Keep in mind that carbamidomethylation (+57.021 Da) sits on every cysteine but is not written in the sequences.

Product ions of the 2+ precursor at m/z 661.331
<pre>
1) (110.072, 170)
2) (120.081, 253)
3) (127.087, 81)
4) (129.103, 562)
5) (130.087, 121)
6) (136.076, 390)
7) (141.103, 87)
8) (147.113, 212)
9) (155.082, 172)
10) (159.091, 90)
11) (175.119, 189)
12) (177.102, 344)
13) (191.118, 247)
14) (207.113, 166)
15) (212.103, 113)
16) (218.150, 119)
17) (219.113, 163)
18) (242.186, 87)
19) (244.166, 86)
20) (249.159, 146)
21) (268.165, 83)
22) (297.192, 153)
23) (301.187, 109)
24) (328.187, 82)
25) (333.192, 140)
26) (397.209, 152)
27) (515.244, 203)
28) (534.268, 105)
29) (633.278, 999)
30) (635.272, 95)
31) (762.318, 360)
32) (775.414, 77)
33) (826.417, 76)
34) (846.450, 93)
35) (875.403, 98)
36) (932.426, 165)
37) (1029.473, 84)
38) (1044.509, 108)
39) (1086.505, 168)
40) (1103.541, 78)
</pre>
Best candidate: AFEQAIQHYSK 99%
PTMs: none
Chemical formula: C60H88N16O18
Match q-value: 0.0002
From protein: Mothers against decapentaplegic homolog (GEV33_003281, A0A8J6HRH8)
Position in protein: 242-252
Organism: Tenebrio molitor
Neutral mass: 1320.647 Da
Order not shown by the fragments: A1-F2, E3-Q4, I6-Q7, Y9-S10
Fragment matches:
m/z 147.113: y1
m/z 397.209: y3
m/z 534.268: y4
m/z 775.414: y6
m/z 846.450: y7
m/z 1103.541: y9
m/z 219.113: b2
m/z 129.103: y1-H2O
m/z 130.087: y1-NH3
m/z 191.118: a2
m/z 110.072: H immonium
m/z 120.081: F immonium
m/z 136.076: Y immonium

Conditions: The sample derives from Tenebrio molitor. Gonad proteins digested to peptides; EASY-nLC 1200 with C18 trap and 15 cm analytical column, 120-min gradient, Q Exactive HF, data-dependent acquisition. The sample: material: ovary; time: 1 days post-eclosion. The protein sample was treated with trypsin for digestion. Spectra from Q Exactive HF, fragmentation method HCD.